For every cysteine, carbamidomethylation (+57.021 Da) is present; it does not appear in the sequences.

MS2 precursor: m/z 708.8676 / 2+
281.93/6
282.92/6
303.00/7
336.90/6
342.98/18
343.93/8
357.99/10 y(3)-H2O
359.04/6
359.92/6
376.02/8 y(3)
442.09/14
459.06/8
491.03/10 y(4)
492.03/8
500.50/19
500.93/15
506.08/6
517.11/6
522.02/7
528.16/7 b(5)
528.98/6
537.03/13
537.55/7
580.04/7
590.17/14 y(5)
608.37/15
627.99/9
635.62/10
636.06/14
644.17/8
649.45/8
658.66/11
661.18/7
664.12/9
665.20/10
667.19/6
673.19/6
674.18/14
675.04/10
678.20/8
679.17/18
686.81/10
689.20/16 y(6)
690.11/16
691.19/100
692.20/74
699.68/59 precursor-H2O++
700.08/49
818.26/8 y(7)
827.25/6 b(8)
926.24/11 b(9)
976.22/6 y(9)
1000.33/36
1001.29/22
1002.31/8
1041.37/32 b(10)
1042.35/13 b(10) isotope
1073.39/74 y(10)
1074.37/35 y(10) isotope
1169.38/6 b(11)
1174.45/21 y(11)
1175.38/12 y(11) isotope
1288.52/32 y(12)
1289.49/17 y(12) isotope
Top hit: KNTPSAEVVDQTK
Confidence: 99%
PTMs: none; Precursor error: -3.5 ppm; Explained intensity: 38%; Bonds covered: 11 of 12; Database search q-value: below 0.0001; Neutral mass: 1415.721 Da; Order not fixed by the main ion series: T12-K13

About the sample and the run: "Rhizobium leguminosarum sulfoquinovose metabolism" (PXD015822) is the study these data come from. The sample originates from Rhizobium cf. leguminosarum. Sample details: material: whole cell lysate; treatment: sulfoquinovose. Cleavage enzyme: trypsin. Setup: LTQ Orbitrap Elite, CID. Fragment m/z values are accurate only to about 0.5.